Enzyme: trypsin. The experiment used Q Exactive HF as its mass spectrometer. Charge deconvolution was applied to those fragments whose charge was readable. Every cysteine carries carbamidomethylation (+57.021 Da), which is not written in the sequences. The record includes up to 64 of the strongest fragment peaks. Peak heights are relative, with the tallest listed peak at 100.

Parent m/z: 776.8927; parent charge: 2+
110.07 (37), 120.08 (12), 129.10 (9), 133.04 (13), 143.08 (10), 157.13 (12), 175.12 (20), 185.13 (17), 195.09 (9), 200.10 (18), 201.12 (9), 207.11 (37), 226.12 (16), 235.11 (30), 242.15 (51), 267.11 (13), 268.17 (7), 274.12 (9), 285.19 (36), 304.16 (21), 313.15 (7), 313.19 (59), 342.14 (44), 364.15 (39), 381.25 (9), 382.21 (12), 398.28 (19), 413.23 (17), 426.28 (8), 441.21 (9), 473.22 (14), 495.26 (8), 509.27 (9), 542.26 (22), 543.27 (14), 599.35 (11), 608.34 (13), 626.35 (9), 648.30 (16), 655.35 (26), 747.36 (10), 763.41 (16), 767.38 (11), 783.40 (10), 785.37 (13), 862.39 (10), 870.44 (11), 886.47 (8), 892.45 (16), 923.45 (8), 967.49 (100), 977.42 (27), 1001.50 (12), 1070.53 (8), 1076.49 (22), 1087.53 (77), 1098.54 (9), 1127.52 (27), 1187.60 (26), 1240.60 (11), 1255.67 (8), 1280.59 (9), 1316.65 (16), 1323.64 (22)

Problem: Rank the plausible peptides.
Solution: LAGALCPSGAITVHEG
Conf.: almost certain

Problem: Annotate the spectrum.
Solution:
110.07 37 H immonium
120.08 12 none
129.10 9 none
133.04 13 C(cam) immonium
143.08 10 none
157.13 12 a2
175.12 20 none
185.13 17 b2
195.09 9 none
200.10 18 int(AGA)
201.12 9 none
207.11 37 none
226.12 16 none
235.11 30 none
242.15 51 b3
267.11 13 none
268.17 7 none
274.12 9 none
285.19 36 a4
304.16 21 none
313.15 7 int(PSGA)
313.19 59 b4
342.14 44 y3
364.15 39 none
381.25 9 none
382.21 12 none
398.28 19 a5
413.23 17 none
426.28 8 b5
441.21 9 y4
473.22 14 none
495.26 8 none
509.27 9 none
542.26 22 y5
543.27 14 none
599.35 11 none
608.34 13 none
626.35 9 none
648.30 16 none
655.35 26 none
747.36 10 none
763.41 16 none
767.38 11 none
783.40 10 y8
785.37 13 none
862.39 10 none
870.44 11 y9
886.47 8 none
892.45 16 none
923.45 8 none
967.49 100 y10
977.42 27 none
1001.50 12 none
1070.53 8 none
1076.49 22 none
1087.53 77 none
1098.54 9 none
1127.52 27 y11
1187.60 26 none
1240.60 11 y12
1255.67 8 none
1280.59 9 none
1316.65 16 none
1323.64 22 none

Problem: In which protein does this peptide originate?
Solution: Ferredoxin (suaB2, A0ABY3YSW8), residues 48 to 63.

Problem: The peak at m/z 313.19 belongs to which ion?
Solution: The signal at m/z 313.19 is annotated b4: the first 4 residues (LAGA), charge 1+.

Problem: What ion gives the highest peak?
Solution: The signal at m/z 967.49 is annotated y10: the last 10 residues (PSGAITVHEG), charge 1+.

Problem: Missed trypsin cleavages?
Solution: Zero missed sites.